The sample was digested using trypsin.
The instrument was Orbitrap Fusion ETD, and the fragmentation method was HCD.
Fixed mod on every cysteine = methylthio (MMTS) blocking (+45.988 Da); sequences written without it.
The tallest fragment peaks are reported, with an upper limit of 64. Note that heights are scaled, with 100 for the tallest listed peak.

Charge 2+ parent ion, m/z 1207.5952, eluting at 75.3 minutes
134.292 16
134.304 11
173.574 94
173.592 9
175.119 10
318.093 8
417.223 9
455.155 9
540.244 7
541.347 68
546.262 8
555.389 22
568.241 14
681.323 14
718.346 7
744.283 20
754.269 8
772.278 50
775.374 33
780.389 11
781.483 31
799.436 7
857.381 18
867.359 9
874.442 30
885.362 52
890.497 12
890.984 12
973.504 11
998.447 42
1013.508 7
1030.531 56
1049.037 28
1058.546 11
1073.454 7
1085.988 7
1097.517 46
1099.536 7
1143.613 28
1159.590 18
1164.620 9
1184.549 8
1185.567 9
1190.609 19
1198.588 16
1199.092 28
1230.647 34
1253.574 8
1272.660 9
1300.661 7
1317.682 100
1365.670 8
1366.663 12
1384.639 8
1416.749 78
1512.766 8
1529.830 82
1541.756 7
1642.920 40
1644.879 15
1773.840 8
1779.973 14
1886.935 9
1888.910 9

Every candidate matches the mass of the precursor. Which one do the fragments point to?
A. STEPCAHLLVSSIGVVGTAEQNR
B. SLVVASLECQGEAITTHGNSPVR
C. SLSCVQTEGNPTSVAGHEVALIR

Candidate A, STEPCAHLLVSSIGVVGTAEQNR.

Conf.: 0.99
Identified fragments:
- y1+, 175.119
- int PCA, 318.093
- y3+, 417.223
- int PCAH, 455.155
- y4+, 546.262
- int PCAHL, 568.241
- int PCAHLL, 681.323
- y6+, 718.346
- a7+, 744.283
- b7-H2O+, 754.269
- b7+, 772.278
- y7+, 775.374
- b8-H2O+, 867.359
- y8+, 874.442
- b8+, 885.362
- y17++, 890.497
- y9+, 973.504
- b9+, 998.447
- y10-NH3+, 1013.508
- y10+, 1030.531
- y20++, 1049.037
- b10+, 1097.517
- y11+, 1143.613
- b11+, 1184.549
- precursor-H2O++, 1198.588
- precursor-NH3++, 1199.092
- y12+, 1230.647
- b12-H2O+, 1253.574
- y13-NH3+, 1300.661
- y13+, 1317.682
- b13-H2O+, 1366.663
- y14+, 1416.749
- y15+, 1529.830
- y16+, 1642.920
- y17+, 1779.973